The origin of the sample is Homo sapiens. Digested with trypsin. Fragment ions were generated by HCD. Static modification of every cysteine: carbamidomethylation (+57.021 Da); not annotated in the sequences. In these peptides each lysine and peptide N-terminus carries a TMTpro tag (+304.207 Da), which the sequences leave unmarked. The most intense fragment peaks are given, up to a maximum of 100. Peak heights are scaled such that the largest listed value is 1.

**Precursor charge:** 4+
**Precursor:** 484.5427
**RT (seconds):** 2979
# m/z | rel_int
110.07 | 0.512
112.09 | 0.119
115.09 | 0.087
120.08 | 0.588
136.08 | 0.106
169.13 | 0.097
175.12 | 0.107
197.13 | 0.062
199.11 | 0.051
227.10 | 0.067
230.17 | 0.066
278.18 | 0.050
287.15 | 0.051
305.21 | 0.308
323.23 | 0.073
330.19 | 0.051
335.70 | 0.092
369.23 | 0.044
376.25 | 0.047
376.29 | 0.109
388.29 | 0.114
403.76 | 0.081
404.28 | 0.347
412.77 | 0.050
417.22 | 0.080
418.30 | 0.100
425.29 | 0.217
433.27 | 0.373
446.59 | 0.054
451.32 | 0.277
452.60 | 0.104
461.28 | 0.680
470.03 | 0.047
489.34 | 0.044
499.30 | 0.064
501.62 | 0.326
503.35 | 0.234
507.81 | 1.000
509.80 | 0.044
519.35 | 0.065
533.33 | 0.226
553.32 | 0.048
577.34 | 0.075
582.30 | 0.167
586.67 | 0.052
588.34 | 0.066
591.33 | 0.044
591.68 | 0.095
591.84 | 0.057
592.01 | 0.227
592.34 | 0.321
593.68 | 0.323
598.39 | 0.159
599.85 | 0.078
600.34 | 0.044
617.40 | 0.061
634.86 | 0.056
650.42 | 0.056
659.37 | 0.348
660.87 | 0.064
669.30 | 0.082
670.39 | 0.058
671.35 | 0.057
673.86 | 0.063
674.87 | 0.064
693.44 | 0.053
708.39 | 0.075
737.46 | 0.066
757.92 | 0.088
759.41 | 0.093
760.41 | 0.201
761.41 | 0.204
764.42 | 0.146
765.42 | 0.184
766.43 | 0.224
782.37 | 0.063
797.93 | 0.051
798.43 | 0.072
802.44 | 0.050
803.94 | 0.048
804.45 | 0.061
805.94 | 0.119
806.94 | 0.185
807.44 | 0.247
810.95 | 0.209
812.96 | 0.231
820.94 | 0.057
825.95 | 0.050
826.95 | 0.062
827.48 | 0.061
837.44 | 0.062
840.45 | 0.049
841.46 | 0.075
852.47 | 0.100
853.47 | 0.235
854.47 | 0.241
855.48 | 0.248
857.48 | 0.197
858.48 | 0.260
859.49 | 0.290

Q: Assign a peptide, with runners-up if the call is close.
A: {"VVFRDPYRFK": "firm, 99%"}

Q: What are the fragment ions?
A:
ion	m/z
R-NH3 immonium	112.09
F immonium	120.08
Y immonium	136.08
tag ion	305.21
y3-NH3^2	369.23
a1	376.29
b4^2	403.76
b1	404.28
PYR internal	417.22
b8^3	446.59
y1	451.32
b5^2	461.28
y5-NH3^2	499.30
b2	503.35
y5^2	507.81
b6^2	509.80
b7^2	591.33
b7^2 iso1	591.84
y2	598.39
y7-NH3^2	634.86
b3	650.42
b8-NH3^2	660.87
y8-NH3^2	708.39
y3-NH3	737.46
y9-NH3^2	757.92

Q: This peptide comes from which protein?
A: Large ribosomal subunit protein uL2 (RPL8, P62917), residues 61 to 70.